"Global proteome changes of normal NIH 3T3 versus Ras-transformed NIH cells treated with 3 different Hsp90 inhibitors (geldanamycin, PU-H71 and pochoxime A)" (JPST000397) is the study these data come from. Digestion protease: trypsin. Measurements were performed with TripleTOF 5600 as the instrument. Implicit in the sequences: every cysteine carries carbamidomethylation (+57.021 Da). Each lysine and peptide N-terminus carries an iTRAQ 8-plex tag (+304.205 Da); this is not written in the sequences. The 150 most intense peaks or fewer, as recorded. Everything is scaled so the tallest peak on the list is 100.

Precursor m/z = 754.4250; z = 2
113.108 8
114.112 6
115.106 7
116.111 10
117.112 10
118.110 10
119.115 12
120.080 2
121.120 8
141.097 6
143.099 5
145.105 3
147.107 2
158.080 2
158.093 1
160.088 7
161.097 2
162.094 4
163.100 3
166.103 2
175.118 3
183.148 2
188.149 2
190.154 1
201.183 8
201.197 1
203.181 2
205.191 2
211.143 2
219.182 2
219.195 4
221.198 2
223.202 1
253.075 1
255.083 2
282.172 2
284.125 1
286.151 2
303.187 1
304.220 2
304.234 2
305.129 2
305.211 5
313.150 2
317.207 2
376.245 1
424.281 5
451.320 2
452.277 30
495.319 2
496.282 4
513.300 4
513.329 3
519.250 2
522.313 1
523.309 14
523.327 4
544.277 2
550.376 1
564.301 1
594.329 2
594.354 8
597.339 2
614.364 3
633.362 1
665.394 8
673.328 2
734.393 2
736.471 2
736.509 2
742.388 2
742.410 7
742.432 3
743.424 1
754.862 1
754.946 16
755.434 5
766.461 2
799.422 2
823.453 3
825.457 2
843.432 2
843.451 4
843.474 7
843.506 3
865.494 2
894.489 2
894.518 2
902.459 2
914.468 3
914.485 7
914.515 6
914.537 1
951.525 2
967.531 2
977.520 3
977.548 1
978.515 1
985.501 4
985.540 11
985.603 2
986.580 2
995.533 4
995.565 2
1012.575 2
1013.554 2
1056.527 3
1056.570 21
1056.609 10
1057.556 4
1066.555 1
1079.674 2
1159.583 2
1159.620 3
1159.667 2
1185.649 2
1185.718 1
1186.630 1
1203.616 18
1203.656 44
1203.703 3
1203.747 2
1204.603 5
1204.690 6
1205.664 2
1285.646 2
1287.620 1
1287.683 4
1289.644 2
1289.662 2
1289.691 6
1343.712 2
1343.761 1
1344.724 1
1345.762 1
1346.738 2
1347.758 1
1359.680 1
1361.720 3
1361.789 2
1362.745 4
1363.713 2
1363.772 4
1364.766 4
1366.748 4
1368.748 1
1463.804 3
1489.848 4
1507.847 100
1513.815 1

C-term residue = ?
R, arginine.

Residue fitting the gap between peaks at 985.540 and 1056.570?
Difference 71.030, in line with alanine (A) (residue mass 71.037).

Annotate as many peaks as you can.
y1+: 175.12
y6+: 614.36
y8+: 742.41
y9+: 843.47
y10+: 914.52
y11+: 985.54
y12+: 1056.57
b1+: 452.28
b2+: 523.33
b3+: 594.35
b4+: 665.39
b6+: 823.45
b7+: 894.49
b8+: 995.53
b10+: 1205.66
y1-NH3+: 158.09
y3-NH3+: 286.15
y5-NH3+: 496.28
y6-NH3+: 597.34
y9-H2O+: 825.46
y11-H2O+: 967.53
b8-H2O+: 977.52
a1+: 424.28
a2+: 495.32
p+: 1507.85
intact tag: 305.21
reporter: 113.11
reporter: 114.11
reporter: 115.11
reporter: 116.11
reporter: 117.11
reporter: 118.11
reporter: 119.12
reporter: 121.12
b8-H2O+ iso1: 978.52

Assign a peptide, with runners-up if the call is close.
1. FAAATGATPIAGR, probability 99%